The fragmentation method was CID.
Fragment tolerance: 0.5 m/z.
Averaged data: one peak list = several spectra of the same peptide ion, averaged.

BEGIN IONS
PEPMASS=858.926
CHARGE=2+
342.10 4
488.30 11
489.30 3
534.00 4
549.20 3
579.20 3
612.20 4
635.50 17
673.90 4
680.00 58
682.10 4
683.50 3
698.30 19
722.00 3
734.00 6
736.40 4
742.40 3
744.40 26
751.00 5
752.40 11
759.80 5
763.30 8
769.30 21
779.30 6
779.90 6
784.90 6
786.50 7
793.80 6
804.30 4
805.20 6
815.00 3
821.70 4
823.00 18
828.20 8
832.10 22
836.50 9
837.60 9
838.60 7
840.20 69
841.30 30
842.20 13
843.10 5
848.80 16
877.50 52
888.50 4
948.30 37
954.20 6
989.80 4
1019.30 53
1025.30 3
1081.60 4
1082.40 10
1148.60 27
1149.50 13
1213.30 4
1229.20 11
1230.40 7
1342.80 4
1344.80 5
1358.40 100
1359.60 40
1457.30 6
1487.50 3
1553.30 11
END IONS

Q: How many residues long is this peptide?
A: Length: 15 residues.

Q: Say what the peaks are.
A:
| m/z | ion |
|---|---|
| 488.30 | y4+ |
| 635.50 | y5+ +F |
| 763.30 | y6+ +Q |
| 877.50 | y7+ +N |
| 948.30 | y8+ +A |
| 1019.30 | y9+ +A |
| 1148.60 | y10+ +E |
| 1358.40 | y12+ +PL |
| 680.00 | y12++ |
| 744.40 | y13++ +E |
| 698.30 | b6+ |
| 769.30 | b7+ +A |
| 840.20 | b8+ +A |
| 954.20 | b9+ +N |
| 1082.40 | b10+ +Q |
| 342.10 | b3-NH3+ |
| 752.40 | b7-NH3+ |
| 489.30 | y4+ isotope |
| 841.30 | b8+ isotope |
| 1149.50 | y10+ isotope |
| 1359.60 | y12+ isotope |

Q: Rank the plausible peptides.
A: NDEPLEAANQFDLLK, very high

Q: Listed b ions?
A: b6, b7, b8, b9 and b10.

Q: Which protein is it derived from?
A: mRNA decapping complex subunit 2 (dcp2, O13828), residues 639 to 653.

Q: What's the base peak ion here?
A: The ion at m/z 1358.40 is y12+, corresponding to the last 12 residues (PLEAANQFDLLK), charge 1+.

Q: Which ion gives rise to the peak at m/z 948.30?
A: Peak at m/z 948.30, assigned y8+: the last 8 residues (ANQFDLLK), charge 1+.